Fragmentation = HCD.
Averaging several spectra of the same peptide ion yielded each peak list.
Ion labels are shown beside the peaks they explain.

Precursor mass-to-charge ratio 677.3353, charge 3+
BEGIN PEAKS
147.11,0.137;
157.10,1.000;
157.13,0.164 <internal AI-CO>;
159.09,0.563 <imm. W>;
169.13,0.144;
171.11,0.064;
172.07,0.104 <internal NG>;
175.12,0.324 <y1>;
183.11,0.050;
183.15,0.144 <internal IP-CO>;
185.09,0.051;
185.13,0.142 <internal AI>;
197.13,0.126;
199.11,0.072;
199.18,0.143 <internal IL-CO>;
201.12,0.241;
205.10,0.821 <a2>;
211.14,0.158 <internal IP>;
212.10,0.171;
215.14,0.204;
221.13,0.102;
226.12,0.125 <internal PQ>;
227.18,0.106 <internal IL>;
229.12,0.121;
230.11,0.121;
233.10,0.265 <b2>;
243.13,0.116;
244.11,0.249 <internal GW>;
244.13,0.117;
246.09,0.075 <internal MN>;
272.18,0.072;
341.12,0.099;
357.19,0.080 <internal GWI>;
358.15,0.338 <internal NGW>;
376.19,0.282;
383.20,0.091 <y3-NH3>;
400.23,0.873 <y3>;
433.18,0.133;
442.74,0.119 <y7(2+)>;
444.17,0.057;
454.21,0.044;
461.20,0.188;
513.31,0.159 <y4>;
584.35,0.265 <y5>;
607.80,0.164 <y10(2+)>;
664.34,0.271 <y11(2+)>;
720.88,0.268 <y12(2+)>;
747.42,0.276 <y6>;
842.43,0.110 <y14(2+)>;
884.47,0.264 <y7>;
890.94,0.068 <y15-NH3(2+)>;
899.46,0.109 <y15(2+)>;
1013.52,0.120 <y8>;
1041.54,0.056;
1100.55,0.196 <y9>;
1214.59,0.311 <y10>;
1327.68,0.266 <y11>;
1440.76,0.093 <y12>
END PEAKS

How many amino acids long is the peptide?
Residues: 17.

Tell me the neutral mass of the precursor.
2028.984 Da, i.e. (m/z − 1.00728) × 3.

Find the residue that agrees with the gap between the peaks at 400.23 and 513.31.
With a residue mass of 113.08, leucine or isoleucine (L/I) matches the gap of 113.08.

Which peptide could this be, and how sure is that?
1. TMNGWILNSEHYAIPQR 99%

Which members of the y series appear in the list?
y1, y3, y4, y5, y6, y7, y8, y9, y10, y11, y12, y14 and y15.

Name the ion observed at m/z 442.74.
Ion: y7(2+). m/z: 442.74. Corresponds to the last 7 residues (HYAIPQR), charge 2+.